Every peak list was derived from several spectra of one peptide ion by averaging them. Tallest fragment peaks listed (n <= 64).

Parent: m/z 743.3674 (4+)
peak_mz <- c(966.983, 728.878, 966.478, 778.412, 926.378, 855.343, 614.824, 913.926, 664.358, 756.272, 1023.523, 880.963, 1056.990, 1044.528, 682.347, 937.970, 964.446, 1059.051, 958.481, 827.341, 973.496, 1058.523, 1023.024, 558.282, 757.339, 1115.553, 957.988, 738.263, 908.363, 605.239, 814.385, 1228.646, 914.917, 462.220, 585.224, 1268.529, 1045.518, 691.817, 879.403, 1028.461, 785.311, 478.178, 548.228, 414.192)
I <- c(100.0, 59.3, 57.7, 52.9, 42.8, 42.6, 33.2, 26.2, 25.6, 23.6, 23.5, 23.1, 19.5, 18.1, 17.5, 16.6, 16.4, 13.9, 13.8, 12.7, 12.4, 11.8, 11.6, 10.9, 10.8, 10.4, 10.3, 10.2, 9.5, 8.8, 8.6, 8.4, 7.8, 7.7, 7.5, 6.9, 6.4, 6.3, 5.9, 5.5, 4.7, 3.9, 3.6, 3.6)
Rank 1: AYDFSN[Deamidated]GVAIGDGFVEVLAATQRPGTEGK
Certainty: 0.90
PTMs: deamidation on N6
Formula: C131H200N34O45
Cleavages seen: 13 of 28
Annotated peaks:
973.496	y9
1044.528	y10
1115.553	y11
558.282	y11++
1228.646	y12
614.824	y12++
664.358	y13++
728.878	y14++
778.412	y15++
937.970	y18++
966.478	y19++
1023.024	y20++
682.347	y20+++
1058.523	y21++
756.272	b7
855.343	b8
926.378	b9
1268.529	b13
738.263	b7-H2O
908.363	b9-H2O
827.341	a8
966.983	y19++ isotope
1023.523	y20++ isotope
1045.518	y10 isotope

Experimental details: The analysed material came from Zea mays. Dissociation method: CID.